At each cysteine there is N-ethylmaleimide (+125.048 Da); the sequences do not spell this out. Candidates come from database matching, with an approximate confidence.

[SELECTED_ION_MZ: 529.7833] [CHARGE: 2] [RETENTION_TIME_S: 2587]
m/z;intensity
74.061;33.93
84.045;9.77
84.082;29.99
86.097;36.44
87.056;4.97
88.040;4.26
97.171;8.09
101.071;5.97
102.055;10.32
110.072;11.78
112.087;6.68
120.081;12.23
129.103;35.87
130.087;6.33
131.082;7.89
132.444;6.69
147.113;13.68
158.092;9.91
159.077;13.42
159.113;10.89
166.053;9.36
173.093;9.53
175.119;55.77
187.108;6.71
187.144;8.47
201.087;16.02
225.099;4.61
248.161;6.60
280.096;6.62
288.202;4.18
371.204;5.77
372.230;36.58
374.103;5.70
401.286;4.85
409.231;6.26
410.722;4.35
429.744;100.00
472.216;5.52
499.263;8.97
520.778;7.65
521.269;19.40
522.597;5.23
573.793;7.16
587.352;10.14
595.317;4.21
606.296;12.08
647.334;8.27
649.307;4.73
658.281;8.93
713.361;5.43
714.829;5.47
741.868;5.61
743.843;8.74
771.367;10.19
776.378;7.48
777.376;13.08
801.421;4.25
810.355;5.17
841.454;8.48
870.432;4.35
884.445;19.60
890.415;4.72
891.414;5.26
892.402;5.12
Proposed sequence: AEDRGELLR
Confidence in the match: 99%
Modifications: none | Calculated monoisotopic mass: 1057.5516 Da | Intensity explained: 50% | Backbone bonds with an ion: 6 of 8 | Precursor neutral mass: 1057.552 Da | Order taken from the database: A1-E2, G5-E6
Matched peaks: 175.119 y1 +R; 288.202 y2 +L; 401.286 y3 +L; 587.352 y5 +GE; 372.230 y6++ +R; 429.744 y7++ +D; 201.087 b2 +AE; 472.216 b4 +DR; 658.281 b6 +GE; 771.367 b7 +L; 884.445 b8 +L; 158.092 y1-NH3; 841.454 y7-NH3; 173.093 a2; 520.778 precursor-H2O++; 521.269 precursor-NH3++; 84.045 imm(E-H2O); 86.097 imm(L/I); 88.040 imm(D); 102.055 imm(E); 112.087 imm(R-NH3)

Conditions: The sample was prepared from Drosophila melanogaster. The sample: strain: S2R+; material: cells; genotype: control knockdown (lacZ dsRNA). The digest was prepared with trypsin. Mass spectrometer Q Exactive Plus, fragmentation HCD.